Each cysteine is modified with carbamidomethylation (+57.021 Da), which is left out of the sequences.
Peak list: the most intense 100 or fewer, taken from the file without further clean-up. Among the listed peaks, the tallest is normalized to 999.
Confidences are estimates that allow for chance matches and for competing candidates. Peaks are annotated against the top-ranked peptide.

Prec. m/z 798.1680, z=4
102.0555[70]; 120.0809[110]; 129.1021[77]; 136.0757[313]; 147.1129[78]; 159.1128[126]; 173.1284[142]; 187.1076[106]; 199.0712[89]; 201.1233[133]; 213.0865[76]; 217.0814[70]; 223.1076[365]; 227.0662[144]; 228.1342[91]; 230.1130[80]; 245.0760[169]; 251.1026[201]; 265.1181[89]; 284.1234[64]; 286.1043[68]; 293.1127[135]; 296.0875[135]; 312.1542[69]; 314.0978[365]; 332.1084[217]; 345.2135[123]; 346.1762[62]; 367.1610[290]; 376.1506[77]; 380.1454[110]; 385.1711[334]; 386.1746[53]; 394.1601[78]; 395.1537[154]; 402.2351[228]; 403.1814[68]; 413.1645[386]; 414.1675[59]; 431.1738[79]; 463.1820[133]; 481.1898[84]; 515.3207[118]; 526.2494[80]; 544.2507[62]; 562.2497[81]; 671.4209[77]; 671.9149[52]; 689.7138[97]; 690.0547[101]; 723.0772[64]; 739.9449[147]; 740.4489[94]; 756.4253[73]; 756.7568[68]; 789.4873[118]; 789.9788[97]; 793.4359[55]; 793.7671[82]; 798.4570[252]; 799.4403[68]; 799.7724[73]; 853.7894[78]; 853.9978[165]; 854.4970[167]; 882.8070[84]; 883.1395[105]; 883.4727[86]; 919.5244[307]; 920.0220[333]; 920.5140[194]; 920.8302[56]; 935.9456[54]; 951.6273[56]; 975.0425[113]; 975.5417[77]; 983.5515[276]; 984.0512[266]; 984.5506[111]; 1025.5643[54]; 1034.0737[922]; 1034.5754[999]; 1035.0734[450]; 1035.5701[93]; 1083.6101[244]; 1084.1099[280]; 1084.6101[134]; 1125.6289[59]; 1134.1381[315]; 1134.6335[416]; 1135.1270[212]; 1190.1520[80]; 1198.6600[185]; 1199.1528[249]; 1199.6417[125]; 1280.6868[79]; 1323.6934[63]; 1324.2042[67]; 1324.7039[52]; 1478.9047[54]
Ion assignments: a_1 at 102.0555; y_1-H2O at 129.1021; imm(Y) at 136.0757; y_1 at 147.1129; internal SV-CO at 159.1128; internal LS-CO at 173.1284; internal SV at 187.1076; internal LS at 201.1233; a_2 at 217.0814; internal SY-CO at 223.1076; b_2-H2O at 227.0662; internal TQ at 230.1130; b_2 at 245.0760; internal SY at 251.1026; internal YE-CO at 265.1181; internal YE at 293.1127; b_3-H2O at 314.0978; b_3 at 332.1084; y_3 at 345.2135; internal YET-H2O at 376.1506; internal SYE at 380.1454; internal YET at 394.1601; y_4 at 402.2351; a_4 at 403.1814; b_4-H2O at 413.1645; b_4-H2O iso1 at 414.1675; b_4 at 431.1738; internal SYET at 481.1898; y_5 at 515.3207; b_5-H2O at 526.2494; b_5 at 544.2507; y_12++ at 671.4209; y_18+++ at 689.7138; y_18+++ iso1 at 690.0547; y_13++ at 739.9449; y_13++ iso1 at 740.4489; y_20+++ at 756.4253; y_20+++ iso1 at 756.7568; y_14++ at 789.4873; y_22+++ at 853.7894; y_15++ at 853.9978; y_15++ iso1 at 854.4970; y_23+++ at 882.8070; y_23+++ iso1 at 883.1395; y_23+++ iso2 at 883.4727; y_16++ at 919.5244; y_16++ iso1 at 920.0220; y_9 at 951.6273; y_17-NH3++ at 975.0425; y_17-NH3++ iso1 at 975.5417; y_17++ at 983.5515; y_17++ iso1 at 984.0512; y_17++ iso2 at 984.5506; y_18++ at 1034.0737; y_18++ iso1 at 1034.5754; y_18++ iso2 at 1035.0734; y_18++ iso3 at 1035.5701; y_19++ at 1083.6101; y_19++ iso1 at 1084.1099; y_19++ iso2 at 1084.6101; y_20-NH3++ at 1125.6289; y_20++ at 1134.1381; y_20++ iso1 at 1134.6335; y_20++ iso2 at 1135.1270; y_21-NH3++ at 1190.1520; y_21++ at 1198.6600; y_21++ iso1 at 1199.1528; y_23++ at 1323.6934; y_23++ iso1 at 1324.2042; y_23++ iso2 at 1324.7039; y_13 at 1478.9047
First choice: EDSVLSYETVTQMEVHYARPIIILGPTK [very high]
Mods: none
Elemental formula: C143H229N35O45S
Mass error: +0.0 ppm
Backbone bonds with an ion: 20 of 27
Organism: Mus musculus
Neutral mass: 3188.643 Da
Order not fixed by the main ion series: E1-D2, Y17-R19, P20-I23, P26-T27

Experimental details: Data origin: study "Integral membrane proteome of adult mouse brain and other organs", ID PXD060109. Organism: Mus musculus. Label-free quantitative proteomics of integral membrane fractions from brain and other organs of adult wild-type mice, used to compare the abundance of calcium transport systems (PMCA, NCX, SERCA) across tissues. There is one run per tissue. Experimental condition: genotype: wild type; material: forebrain; extract: integral membrane fraction (carbonate-extracted); time: adult. Protein digestion was performed with trypsin.